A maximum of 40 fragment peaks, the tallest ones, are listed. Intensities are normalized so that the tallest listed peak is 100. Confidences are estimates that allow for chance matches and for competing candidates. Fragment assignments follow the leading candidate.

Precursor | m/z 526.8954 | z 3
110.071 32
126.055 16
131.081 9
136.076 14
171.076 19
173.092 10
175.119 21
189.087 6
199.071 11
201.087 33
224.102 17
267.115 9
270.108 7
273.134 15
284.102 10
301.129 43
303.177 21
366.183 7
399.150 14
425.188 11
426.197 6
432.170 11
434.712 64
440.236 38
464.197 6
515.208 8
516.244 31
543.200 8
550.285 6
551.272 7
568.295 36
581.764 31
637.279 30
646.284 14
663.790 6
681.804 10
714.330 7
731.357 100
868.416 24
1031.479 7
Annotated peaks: y1 at 175.119; y2 at 303.177; y3 at 440.236; y4 at 568.295; y5 at 731.357; y5^2 at 366.183; y6 at 868.416; y6^2 at 434.712; y7 at 1031.479; y7^2 at 516.244; y8^2 at 581.764; y9^2 at 646.284; y10^2 at 681.804; y4-H2O at 550.285; y4-NH3 at 551.272; y5-NH3 at 714.330; y6-NH3^2 at 426.197; y9-H2O^2 at 637.279; b2-H2O at 199.071; b3-H2O at 270.108; b4-H2O at 399.150; a2 at 189.087; int AE-CO at 173.092; int AE at 201.087; int YH-CO at 273.134; int YH at 301.129; int MYH at 432.170; immonium H at 110.071; immonium Y at 136.076
Best match: Q[+0.9840]SAEMYHYQHQR [secure, 99%]
PTMs: deamidation on Q1
Molecular formula: C67H95N21O22S
Monoisotopic mass: 1577.6681 Da
Precursor error: -2.4 ppm
Protein: Neural proliferation differentiation and control protein 1 (NPDC1, Q9NQX5)
Organism: Homo sapiens
Measured neutral mass: 1577.664 Da

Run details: The biological source of the sample is Homo sapiens. The experiment used HCD for fragmentation.